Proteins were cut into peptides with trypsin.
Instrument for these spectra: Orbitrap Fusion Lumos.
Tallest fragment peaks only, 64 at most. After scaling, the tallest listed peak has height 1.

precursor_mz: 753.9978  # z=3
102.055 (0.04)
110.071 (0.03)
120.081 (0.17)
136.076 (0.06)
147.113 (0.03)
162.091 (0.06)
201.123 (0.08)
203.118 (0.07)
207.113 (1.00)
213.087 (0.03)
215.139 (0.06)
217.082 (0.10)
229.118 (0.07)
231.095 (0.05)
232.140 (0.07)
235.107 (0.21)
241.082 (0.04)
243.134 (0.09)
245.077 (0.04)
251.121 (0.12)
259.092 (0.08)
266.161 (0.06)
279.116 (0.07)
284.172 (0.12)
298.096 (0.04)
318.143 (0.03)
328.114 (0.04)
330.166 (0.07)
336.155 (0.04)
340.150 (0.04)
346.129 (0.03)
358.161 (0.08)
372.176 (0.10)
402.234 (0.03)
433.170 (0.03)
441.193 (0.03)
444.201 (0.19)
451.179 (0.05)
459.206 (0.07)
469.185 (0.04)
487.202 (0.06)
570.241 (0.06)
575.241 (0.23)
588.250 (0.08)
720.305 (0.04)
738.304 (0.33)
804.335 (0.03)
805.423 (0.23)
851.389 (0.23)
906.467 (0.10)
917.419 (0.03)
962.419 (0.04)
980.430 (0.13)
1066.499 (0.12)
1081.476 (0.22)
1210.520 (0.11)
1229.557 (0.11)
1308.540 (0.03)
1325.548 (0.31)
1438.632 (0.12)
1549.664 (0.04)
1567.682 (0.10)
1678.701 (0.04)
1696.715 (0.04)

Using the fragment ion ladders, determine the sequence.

The precursor m/z of 753.9978 at charge 3+ translates to a neutral mass of 2258.972 Da.

y-ion series, C-terminus onward, starting at 19.018 (water plus a proton):
y1 147.113: +128.095 = K
y2 284.172: +137.059 = H
y3 444.201: +160.029 = C(+57.02)
y4 575.241: +131.040 = M
y5 738.304: +163.063 = Y
y6 851.389: +113.085 = L/I
y7 980.430: +129.041 = E
y8 1081.476: +101.046 = T
y9 1210.520: +129.044 = E
y10 1325.548: +115.028 = D
y11 1438.632: +113.084 = L/I
y12 1567.682: +129.050 = E
y13 1696.715: +129.033 = E
Spacing between the final y ion and MH+: 563.26 = a gap, left open

b ladder from the N-terminus, baseline proton = 1.007:
b2 235.107: +234.100 = a gap, perhaps A + Y, or F + S, or H + P
b3 336.155: +101.048 = T
b4 451.179: +115.024 = D

The complement of y 1696.715 lies 113.09 from b 451.179: L/I

The steps fix [gap 234.100]TDLEELDETELYMC(+57.02)HK, where a mass stands for residues that they leave open. Mass does not tell L from I, so L stands for either.

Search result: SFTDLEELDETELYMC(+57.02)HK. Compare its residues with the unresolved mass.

The gap of 234.100 is SF, calculated 234.100.
The peptide's calculated mass is 2258.971 Da.

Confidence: 99%
Peak annotations: 102.06: Imm-E, 110.07: Imm-H, 120.08: Imm-F, 136.08: Imm-Y, 147.11: y1, 201.12: int DL-28, 207.11: a2, 213.09: int ET-18, 215.14: int LE-28, 217.08: int TD, 229.12: int DL, 231.10: int ET, 235.11: b2, 241.08: int EE-18, 243.13: int LE, 245.08: int DE, 259.09: int EE, 266.16: y2-18, 284.17: y2, 298.10: int C(+57.02)H, 318.14: b3-18, 330.17: int TDL, 336.16: b3, 340.15: int DLE-18, 358.16: int DLE, 372.18: int LEE, 433.17: b4-18, 444.20: y3, 451.18: b4, 459.21: int TDLE, 487.20: int DLEE, 575.24: y4, 738.30: y5, 804.34: b7-18, 851.39: y6, 917.42: b8-18, 962.42: y7-18, 980.43: y7, 1081.48: y8, 1210.52: y9, 1325.55: y10, 1438.63: y11, 1549.66: y12-18, 1567.68: y12, 1678.70: y13-18, 1696.72: y13